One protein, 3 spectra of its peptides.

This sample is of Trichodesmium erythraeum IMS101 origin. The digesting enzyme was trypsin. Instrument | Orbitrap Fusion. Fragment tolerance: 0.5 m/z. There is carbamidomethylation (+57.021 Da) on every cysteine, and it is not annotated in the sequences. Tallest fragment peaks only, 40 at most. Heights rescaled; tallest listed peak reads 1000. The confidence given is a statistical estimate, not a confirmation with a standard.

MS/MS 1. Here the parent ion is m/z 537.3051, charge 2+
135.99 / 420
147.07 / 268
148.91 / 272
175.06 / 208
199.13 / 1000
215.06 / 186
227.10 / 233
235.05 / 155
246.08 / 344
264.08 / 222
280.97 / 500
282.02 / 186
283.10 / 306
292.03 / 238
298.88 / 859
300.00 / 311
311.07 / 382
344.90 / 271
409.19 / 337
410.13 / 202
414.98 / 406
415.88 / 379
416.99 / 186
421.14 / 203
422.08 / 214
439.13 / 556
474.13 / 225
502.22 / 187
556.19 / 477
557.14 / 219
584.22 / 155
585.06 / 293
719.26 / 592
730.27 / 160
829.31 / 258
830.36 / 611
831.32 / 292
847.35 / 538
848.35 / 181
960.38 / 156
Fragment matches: 147.07 is y1 +K | 246.08 is y2 +V | 409.19 is y3 +Y | 556.19 is y4 +F | 719.26 is y5 +Y | 847.35 is y6 +Q | 960.38 is y7 +L | 227.10 is b2 +LL | 829.31 is y6-H2O | 199.13 is a2 | 135.99 is imm Y | 557.14 is y4+i | 848.35 is y6+i
Candidate: LLQYFYVK (almost certain, 99%)

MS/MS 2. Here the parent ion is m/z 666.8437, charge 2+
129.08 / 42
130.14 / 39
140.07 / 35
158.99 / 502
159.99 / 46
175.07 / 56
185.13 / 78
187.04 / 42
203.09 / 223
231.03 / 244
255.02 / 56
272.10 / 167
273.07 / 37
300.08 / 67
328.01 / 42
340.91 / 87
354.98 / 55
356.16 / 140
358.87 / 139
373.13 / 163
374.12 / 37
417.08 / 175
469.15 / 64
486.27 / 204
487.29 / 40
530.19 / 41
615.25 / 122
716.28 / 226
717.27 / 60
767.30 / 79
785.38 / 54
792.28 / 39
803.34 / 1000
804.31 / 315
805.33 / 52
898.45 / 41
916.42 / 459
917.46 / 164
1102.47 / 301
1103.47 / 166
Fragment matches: 175.07 is y1 +R | 373.13 is y3 +PT | 486.27 is y4 +L | 615.25 is y5 +E | 716.28 is y6 +T | 358.87 is y6^2 | 803.34 is y7 +S | 916.42 is y8 +L | 1102.47 is y9 +W | 231.03 is b2 +TE | 417.08 is b3 +W | 530.19 is b4 +L | 356.16 is y3-NH3 | 469.15 is y4-NH3 | 785.38 is y7-H2O | 898.45 is y8-H2O | 203.09 is a2 | 158.99 is imm W | 374.12 is y3+i | 487.29 is y4+i | 717.27 is y6+i | 804.31 is y7+i | 917.46 is y8+i | 1103.47 is y9+i
Candidate: TEWLSTELPTR (almost certain, 99%)

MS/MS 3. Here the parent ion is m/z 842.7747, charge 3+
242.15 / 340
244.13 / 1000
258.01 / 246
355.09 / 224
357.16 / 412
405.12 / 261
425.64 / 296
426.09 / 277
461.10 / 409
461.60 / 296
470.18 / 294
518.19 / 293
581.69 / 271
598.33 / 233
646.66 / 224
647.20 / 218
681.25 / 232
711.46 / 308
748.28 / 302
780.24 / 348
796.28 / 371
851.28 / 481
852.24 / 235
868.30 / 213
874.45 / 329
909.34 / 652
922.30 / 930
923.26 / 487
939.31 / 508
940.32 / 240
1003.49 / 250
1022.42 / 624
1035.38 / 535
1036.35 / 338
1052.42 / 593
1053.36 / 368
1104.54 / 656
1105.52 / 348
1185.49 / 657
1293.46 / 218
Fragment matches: 244.13 is y2 +PK | 357.16 is y3 +L | 598.33 is y5 +QI | 711.46 is y6 +L | 874.45 is y7 +Y | 1003.49 is y8 +E | 1104.54 is y9 +T | 258.01 is b2 +QE | 868.30 is b8 | 939.31 is b9 +A | 1052.42 is b10 +I | 780.24 is b7-NH3 | 851.28 is b8-NH3 | 425.64 is b8-H2O^2 | 922.30 is b9-NH3 | 1035.38 is b10-NH3 | 581.69 is b11-H2O^2 | 470.18 is y4 or b9^2 | 646.66 is b12-NH3^2 or b12-H2O^2 | 852.24 is b8-NH3+i | 923.26 is b9-NH3+i | 940.32 is b9+i | 1036.35 is b10-NH3+i | 1053.36 is b10+i | 1105.52 is y9+i
Candidate: QESSVHEAAIQEITEYLQILPK (almost certain, 99%)

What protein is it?
Phosphoenolpyruvate carboxylase (ppc, Q117S5).

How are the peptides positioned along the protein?
QESSVHEAAIQEITEYLQILPK (505-526), TEWLSTELPTR (537-547), LLQYFYVK (894-901).

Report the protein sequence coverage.
Of 1038 residues, they cover 41 (4%).